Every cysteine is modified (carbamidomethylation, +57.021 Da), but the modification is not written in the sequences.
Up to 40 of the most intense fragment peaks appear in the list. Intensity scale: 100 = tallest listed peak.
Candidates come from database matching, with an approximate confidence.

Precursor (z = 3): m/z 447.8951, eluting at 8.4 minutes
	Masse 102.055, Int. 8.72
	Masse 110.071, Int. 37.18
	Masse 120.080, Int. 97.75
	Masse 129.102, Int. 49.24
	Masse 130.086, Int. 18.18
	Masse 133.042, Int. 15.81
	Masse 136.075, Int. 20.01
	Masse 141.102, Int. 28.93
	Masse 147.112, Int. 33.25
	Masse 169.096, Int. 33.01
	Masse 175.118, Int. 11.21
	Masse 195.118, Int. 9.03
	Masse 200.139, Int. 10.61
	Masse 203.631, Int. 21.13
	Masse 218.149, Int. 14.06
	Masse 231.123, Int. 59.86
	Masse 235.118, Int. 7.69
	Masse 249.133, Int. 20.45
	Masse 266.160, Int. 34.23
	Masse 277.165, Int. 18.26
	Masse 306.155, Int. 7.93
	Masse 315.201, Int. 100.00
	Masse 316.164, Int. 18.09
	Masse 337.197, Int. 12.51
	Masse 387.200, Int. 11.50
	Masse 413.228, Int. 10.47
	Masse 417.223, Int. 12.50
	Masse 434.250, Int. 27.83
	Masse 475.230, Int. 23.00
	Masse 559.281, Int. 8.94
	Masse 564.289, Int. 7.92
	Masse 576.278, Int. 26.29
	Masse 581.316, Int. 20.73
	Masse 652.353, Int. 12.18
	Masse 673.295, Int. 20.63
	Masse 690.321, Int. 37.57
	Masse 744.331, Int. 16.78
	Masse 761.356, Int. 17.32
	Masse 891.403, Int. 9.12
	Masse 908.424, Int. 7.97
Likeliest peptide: KHPAFANTCPAK (prob. 0.99)
Calculated mass: 1340.6659 Da | Error: -1.8 ppm | Explained intensity: 81% | Cleavages seen: 9 of 11 | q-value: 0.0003 | Neutral mass: 1340.663 Da
Fragment annotation: [(315.201, "y3"), (120.080, "immonium F"), (129.102, "y1-18"), (690.321, "y6"), (110.071, "immonium H"), (266.160, "b2"), (147.112, "y1"), (169.096, "PA internal"), (141.102, "PA-28 internal"), (434.250, "b4"), (576.278, "y5"), (475.230, "y4"), (581.316, "b5"), (673.295, "y6-17"), (249.133, "b2-17"), (130.086, "y1-17"), (316.164, "PAF internal"), (761.356, "y7"), (744.331, "y7-17"), (133.042, "immonium C(cam)"), (218.149, "y2"), (417.223, "b4-17"), (652.353, "b6"), (387.200, "PAFA internal"), (200.139, "y2-18"), (891.403, "y8-17"), (908.424, "y8"), (306.155, "HPA internal"), (564.289, "b5-17"), (235.118, "HP internal")]

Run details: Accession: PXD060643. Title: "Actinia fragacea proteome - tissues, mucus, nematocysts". Sampled organism(s): Actinia fragacea. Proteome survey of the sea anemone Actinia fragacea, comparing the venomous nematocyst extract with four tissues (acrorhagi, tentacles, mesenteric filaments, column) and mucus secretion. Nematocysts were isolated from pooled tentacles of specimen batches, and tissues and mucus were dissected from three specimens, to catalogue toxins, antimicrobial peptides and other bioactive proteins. Enzymatic digestion was performed using trypsin. Setup: Q Exactive HF, HCD.